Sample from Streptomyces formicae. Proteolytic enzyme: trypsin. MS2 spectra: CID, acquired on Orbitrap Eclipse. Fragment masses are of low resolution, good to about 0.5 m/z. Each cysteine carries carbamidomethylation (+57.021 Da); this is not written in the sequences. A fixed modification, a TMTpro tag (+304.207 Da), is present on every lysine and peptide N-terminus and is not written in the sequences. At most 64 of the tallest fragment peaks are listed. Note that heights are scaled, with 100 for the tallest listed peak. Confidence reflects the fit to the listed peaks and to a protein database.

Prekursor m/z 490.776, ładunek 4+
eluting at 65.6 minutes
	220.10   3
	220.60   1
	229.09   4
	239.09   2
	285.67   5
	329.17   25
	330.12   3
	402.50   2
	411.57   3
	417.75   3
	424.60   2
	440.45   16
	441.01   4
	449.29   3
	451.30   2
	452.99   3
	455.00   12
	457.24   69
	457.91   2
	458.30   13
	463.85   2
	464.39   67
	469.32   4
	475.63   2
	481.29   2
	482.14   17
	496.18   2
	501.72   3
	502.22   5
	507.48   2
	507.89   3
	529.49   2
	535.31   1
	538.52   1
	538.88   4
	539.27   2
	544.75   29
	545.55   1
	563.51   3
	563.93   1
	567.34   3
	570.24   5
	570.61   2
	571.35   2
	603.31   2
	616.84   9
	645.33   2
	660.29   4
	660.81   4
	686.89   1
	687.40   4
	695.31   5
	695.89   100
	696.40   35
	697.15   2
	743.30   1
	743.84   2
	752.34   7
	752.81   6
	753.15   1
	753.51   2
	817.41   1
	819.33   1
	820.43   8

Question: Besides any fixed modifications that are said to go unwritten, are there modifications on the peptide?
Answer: No, none.

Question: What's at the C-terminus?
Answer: Arginine, i.e. R.

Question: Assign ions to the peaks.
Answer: 329.17 is y3, 457.24 is y4, 570.24 is y5, 695.89 is b9++, 464.39 is b9+++, 544.75 is b11+++

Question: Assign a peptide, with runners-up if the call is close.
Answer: LLVHHWDNALQGPR
Estimated probability: 99%
Other candidates: none

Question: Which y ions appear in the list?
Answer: y3, y4 and y5.